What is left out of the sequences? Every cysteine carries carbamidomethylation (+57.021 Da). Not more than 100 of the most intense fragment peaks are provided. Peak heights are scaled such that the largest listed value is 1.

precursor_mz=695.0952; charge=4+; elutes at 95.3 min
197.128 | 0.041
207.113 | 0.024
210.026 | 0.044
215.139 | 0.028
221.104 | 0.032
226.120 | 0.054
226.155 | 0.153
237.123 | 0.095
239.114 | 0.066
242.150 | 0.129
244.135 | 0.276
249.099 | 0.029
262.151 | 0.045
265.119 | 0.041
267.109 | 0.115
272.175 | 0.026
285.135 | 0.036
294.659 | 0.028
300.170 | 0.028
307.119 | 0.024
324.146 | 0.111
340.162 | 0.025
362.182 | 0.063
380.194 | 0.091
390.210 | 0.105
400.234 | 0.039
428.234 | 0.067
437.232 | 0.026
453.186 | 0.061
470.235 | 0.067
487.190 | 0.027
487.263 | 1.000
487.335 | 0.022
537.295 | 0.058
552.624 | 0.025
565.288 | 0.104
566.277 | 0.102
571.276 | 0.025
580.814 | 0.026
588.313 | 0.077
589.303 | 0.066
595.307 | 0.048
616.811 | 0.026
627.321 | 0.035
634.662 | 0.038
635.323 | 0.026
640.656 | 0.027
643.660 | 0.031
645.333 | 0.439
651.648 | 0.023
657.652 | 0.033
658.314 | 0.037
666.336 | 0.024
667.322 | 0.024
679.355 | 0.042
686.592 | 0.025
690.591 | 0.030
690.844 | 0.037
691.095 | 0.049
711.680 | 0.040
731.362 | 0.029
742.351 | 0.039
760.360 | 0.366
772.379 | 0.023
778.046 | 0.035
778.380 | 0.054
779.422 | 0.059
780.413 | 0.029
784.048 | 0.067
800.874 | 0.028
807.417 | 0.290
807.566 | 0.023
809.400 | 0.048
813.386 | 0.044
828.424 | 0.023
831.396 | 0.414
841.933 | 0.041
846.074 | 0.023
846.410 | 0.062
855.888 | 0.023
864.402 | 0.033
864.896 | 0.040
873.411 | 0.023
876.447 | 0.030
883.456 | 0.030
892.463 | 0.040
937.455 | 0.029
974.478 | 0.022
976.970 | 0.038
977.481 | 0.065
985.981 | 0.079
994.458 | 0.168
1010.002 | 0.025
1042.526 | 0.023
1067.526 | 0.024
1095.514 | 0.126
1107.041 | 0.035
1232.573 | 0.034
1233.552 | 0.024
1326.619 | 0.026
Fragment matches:
  262.151 y2+ +SR
  390.210 y3+ +Q
  487.263 y4+ +P
  244.135 y4++
  588.313 y5+ +T
  294.659 y5++
  645.333 y6+ +G
  760.360 y7+ +D
  831.396 y8+ +A
  994.458 y9+ +Y
  1095.514 y10+ +T
  1232.573 y11+ +H
  873.411 y15++
  937.455 y16++ +K
  985.981 y17++ +P
  657.652 y17+++
  1042.526 y18++ +I
  1107.041 y19++ +E
  784.048 y20+++ +H
  846.074 y21+++ +W
  242.150 b3+ +GAL
  428.234 b4+ +W
  565.288 b5+ +H
  807.417 b7+ +EI
  580.814 b10++ +PKQ
  841.933 b14++
  892.463 b15++ +T
  595.307 b15+++
  711.680 b18+++ +YAD
  470.235 y4-NH3+
  571.276 y5-NH3+
  627.321 y6-H2O+
  742.351 y7-H2O+
  813.386 y8-H2O+
  658.314 y12-H2O++
  800.874 y14-NH3++
  864.402 y15-H2O++
  864.896 y15-NH3++
  976.970 y17-H2O++
  883.456 b15-H2O++
  400.234 a4+
  537.295 a5+
  779.422 a7+
  690.591 parent-H2O++++
  690.844 parent-NH3++++
  221.104 int(HT-H2O)
  226.120 int(PQ)
  226.155 int(PK)
  237.123 int(TY-CO)
  239.114 int(HT)
  249.099 int(HE-H2O)
  265.119 int(TY)
  267.109 int(HE)
  272.175 int(LW-CO)
  285.135 int(FH)
  300.170 int(LW)
  324.146 int(WH)
  340.162 int(THT)
  362.182 int(HEI-H2O)
  380.194 int(HEI)
  437.232 int(LWH)
  453.186 int(WHE)
  566.277 int(LWHE)
  691.095 parent-NH3++++ iso1
  846.410 y21+++ iso1
Matches:
1. GALWHEIPKQFHTHTYADGTPQSR (very strong)
PTMs: none
Monoisotopic mass: 2776.3470 Da
Intensity explained: 85%
Bonds covered: 18 of 23
Taxon: Leishmania tarentolae
Measured neutral mass: 2776.352 Da
Residues the ladder does not order: G1-L3, F11-T13, S23-R24

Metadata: The study's record names Leishmania tarentolae and Trypanosoma cruzi cruzi. Protease used: trypsin. Which instrument and fragmentation? Q Exactive and HCD.